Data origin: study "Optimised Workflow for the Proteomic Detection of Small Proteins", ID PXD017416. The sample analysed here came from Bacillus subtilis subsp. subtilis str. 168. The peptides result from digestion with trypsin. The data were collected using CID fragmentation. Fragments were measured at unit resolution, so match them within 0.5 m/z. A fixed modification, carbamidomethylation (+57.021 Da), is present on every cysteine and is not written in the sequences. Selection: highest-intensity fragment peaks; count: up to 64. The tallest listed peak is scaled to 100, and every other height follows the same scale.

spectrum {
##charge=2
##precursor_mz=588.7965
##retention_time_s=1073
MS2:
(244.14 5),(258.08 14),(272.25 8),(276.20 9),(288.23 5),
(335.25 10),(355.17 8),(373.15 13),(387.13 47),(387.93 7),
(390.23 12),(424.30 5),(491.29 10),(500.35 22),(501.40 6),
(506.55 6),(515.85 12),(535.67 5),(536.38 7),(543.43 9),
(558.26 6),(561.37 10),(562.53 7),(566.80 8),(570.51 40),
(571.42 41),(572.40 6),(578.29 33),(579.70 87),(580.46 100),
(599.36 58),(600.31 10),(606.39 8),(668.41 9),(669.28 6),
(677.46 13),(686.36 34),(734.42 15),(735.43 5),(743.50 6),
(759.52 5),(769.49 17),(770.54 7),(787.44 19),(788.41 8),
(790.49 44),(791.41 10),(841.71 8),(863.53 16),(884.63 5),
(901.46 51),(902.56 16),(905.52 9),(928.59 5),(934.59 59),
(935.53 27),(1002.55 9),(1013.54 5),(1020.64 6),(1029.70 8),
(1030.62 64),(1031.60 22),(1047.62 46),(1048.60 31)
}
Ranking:
* RDDLVSTNEK [secure]
Intensity explained: 56%
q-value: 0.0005
Protein match: Malate dehydrogenase (mdh, P49814)
Residues: 93-102
Species: Bacillus subtilis
Termini: one end was not made by the enzyme
Annotation:
m/z 579.70: p-18^2
m/z 1030.62: b9
m/z 599.36: b5
m/z 901.46: b8
m/z 387.13: b3
m/z 790.49: y7
m/z 686.36: b6
m/z 578.29: y5
m/z 500.35: b4
m/z 1031.60: b9+i
m/z 787.44: b7
m/z 769.49: b7-18
m/z 902.56: b8+i
m/z 677.46: y6
m/z 373.15: y3-17
m/z 515.85: b9^2
m/z 390.23: y3
m/z 561.37: y5-17
m/z 791.41: y7+i
m/z 491.29: y4
m/z 600.31: b5+i
m/z 905.52: y8
m/z 1002.55: y9-18 or a9
m/z 668.41: b6-18
m/z 276.20: y2
m/z 788.41: b7+i
m/z 272.25: b2
m/z 501.40: b4+i
m/z 1020.64: y9
m/z 759.52: a7
m/z 1013.54: b9-17
m/z 244.14: a2